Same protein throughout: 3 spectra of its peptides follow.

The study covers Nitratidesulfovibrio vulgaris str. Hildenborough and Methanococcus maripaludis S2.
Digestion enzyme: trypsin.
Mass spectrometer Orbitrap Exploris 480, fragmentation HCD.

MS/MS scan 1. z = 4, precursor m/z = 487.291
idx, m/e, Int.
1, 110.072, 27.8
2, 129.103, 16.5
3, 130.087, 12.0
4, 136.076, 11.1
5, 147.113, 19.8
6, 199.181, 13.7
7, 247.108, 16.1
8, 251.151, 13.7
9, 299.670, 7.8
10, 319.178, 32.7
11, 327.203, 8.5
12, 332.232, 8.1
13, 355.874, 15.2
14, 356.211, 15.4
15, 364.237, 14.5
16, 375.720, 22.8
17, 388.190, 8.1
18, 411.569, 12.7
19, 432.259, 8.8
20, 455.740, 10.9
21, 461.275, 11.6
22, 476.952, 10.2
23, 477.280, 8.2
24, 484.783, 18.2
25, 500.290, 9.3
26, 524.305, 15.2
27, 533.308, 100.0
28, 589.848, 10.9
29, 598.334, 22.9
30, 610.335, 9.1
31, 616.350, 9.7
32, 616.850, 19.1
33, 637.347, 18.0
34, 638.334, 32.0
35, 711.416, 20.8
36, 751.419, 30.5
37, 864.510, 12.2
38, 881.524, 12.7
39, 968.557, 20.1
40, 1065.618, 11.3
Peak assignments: 110.072 immonium H | 129.103 y1-H2O | 130.087 y1-NH3 | 136.076 immonium Y | 147.113 y1 | 251.151 internal LH | 299.670 y5(2+) | 319.178 b5-H2O(2+) | 332.232 y3 | 355.874 y10(3+) | 356.211 y6(2+) | 364.237 internal ILH | 375.720 b6-H2O(2+) | 388.190 b3-NH3 | 432.259 b7-H2O(2+) | 461.275 y4 | 476.952 y13(3+) | 484.783 y9(2+) | 500.290 b4-H2O | 524.305 b9-H2O(2+) | 533.308 b9(2+) | 589.848 y11(2+) | 598.334 y5 | 637.347 b5-H2O | 638.334 b5-NH3 | 711.416 y6 | 751.419 b6-NH3 | 864.510 b7-NH3 | 881.524 b7 | 968.557 y9 | 1065.618 b9
Best hit: QYILHLIPSGILHEGKK (0.99)

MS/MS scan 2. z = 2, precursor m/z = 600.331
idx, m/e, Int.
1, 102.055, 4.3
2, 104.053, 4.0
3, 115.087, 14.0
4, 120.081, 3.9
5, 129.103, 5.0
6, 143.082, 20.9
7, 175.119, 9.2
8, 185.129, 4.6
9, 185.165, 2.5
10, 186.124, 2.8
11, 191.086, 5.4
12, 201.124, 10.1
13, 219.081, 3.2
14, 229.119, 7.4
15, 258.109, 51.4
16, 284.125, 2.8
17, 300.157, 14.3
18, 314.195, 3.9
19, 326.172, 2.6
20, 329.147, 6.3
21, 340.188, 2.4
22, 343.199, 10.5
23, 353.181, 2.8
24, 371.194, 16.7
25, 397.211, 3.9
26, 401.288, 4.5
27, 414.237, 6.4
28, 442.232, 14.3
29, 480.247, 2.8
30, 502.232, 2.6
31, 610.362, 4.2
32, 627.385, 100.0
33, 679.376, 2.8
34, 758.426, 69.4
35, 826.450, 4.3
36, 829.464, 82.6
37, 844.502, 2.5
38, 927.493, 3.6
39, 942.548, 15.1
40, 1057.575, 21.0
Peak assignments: 102.055 immonium E | 104.053 immonium M | 115.087 a2 | 143.082 b2 | 175.119 y1 | 185.129 internal LA | 201.124 internal DL-CO | 229.119 internal DL | 258.109 b3 | 300.157 internal ADL | 314.195 y5(2+) | 340.188 internal PEL | 343.199 a4 | 353.181 b4-H2O | 371.194 b4 | 401.288 y3 | 414.237 a5 | 442.232 b5 | 610.362 y5-NH3 | 627.385 y5 | 758.426 y6 | 829.464 y7 | 942.548 y8 | 1057.575 y9
Best hit: AADLAMPELLR (0.99)

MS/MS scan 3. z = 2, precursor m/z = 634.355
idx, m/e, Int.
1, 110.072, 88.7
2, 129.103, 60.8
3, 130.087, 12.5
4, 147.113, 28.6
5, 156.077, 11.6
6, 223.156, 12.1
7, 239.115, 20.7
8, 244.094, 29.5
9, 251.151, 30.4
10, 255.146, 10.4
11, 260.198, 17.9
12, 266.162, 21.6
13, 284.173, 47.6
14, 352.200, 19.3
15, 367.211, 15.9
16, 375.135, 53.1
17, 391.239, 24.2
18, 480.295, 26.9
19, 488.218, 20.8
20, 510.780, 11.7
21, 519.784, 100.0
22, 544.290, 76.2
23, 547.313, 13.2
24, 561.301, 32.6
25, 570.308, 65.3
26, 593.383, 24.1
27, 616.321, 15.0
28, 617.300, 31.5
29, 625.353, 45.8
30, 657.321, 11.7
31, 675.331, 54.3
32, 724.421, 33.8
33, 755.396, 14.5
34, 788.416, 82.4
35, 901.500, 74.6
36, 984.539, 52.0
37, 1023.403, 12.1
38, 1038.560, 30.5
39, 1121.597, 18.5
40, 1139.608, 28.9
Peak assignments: 110.072 immonium H | 129.103 y1-H2O | 130.087 y1-NH3 | 147.113 y1 | 223.156 internal HL-CO | 239.115 internal TH | 251.151 internal HL | 266.162 y2-H2O | 284.173 y2 | 352.200 internal THL | 367.211 b3 | 480.295 b4 | 519.784 y8(2+) | 544.290 y4 | 561.301 b9(2+) | 570.308 y9(2+) | 593.383 b5 | 625.353 precursor-H2O(2+) | 675.331 y5 | 724.421 b6 | 788.416 y6 | 901.500 y7 | 984.539 b8 | 1038.560 y8 | 1121.597 b9 | 1139.608 y9
Best hit: KTHLIMPYHK (0.99)

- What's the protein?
  Adenylosuccinate synthetase (purA, Q725K9, Nitratidesulfovibrio vulgaris).

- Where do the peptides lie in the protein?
  QYILHLIPSGILHEGKK (49-65), KTHLIMPYHK (103-112), AADLAMPELLR (150-160).

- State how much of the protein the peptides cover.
  Out of 426 residues, 38; that is 9%.